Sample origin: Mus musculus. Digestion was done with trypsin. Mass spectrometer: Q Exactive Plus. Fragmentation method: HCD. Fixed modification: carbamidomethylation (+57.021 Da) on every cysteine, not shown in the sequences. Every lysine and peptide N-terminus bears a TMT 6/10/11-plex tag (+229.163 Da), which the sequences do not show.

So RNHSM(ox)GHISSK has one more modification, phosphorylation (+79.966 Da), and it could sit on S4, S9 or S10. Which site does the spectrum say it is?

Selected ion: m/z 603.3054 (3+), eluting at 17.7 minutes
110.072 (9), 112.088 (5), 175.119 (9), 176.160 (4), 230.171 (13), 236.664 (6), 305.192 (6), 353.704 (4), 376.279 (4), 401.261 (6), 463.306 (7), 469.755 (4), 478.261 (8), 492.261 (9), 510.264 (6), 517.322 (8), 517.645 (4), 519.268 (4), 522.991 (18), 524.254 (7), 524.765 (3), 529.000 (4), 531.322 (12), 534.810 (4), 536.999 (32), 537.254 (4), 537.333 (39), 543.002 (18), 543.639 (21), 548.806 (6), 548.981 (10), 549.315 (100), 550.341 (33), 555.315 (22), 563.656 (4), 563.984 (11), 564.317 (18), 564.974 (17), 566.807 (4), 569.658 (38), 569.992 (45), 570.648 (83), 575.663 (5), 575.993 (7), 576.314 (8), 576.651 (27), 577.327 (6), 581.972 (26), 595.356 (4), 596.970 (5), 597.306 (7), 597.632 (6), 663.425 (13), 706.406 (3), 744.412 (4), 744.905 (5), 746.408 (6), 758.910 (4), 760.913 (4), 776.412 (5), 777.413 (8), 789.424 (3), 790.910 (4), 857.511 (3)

Checked against y3 at 550.341, y4 at 663.425 and y6 at 857.511: S4 fits, no fit for S9. Looking at y2 at 463.306, y3 at 550.341 and y4 at 663.425, the match is with S4, not with S10. The answer is S4, corresponding to RNHS(ph)M(ox)GHISSK.

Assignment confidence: 99%
Explained peaks: H immonium at 110.07, R-NH3 immonium at 112.09, intact tag at 230.17, b4-H3PO4 2+ at 353.70, y1 at 376.28, y2 at 463.31, b7-H3PO4 2+ at 524.25, y3 at 550.34, prec-H3PO4 3+ at 570.65, prec-CH4SO 3+ at 581.97, prec-H2O 3+ at 597.31, prec-NH3 3+ at 597.63, y4 at 663.43, b4-H3PO4 at 706.41, y6 at 857.51